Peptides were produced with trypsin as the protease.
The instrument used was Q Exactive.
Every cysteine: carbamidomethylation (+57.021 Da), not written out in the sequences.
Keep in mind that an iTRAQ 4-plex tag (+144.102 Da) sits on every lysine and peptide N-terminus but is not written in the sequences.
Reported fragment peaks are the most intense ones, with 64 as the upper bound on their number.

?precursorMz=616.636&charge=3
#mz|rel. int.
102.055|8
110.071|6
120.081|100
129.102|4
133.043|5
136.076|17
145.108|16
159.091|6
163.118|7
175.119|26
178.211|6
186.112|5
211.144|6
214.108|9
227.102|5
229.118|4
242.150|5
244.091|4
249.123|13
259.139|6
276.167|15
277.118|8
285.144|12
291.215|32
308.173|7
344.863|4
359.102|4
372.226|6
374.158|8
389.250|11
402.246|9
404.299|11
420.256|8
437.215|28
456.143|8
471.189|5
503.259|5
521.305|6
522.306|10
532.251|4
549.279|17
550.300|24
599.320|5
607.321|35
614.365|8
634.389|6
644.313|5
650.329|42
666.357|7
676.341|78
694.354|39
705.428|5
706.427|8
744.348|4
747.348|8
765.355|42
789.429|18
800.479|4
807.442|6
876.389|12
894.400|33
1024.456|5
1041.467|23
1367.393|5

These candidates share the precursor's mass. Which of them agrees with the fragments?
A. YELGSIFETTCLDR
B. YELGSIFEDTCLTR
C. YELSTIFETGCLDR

Answer: B
Number of matched b and y ions: 10 for A, 14 for B and 4 for C.

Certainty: 0.99
Interpreted peaks:
102.055  imm(E)
120.081  imm(F)
133.043  imm(C(cam))
136.076  imm(Y)
145.108  intact tag
175.119  y1
249.123  internal FE-CO
259.139  y2-NH3
276.167  y2
277.118  internal FE
308.173  b1
372.226  y3-NH3
389.250  y3
437.215  b2
522.306  a3
532.251  y4-NH3
549.279  y4
550.300  b3
607.321  b4
650.329  y5
666.357  a5
676.341  b5-H2O
694.354  b5
747.348  y6-H2O
765.355  y6
789.429  b6-H2O
807.442  b6
876.389  y7-H2O
894.400  y7
1041.467  y8